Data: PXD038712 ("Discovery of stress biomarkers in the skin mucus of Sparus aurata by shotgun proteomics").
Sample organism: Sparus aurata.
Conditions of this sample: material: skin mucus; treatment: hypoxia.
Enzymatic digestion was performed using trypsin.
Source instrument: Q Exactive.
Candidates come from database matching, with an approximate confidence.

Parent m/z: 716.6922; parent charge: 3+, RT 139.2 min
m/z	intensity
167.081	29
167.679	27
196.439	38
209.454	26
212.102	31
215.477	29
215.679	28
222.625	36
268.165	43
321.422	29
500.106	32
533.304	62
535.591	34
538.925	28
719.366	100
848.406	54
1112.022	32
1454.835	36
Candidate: PGILLGDEFPNFEADTTVGR 0.60 / another sequence or form 0.40
Peak identities: {"268.17": "b3", "533.30": "y5", "719.37": "y7", "848.41": "y8"}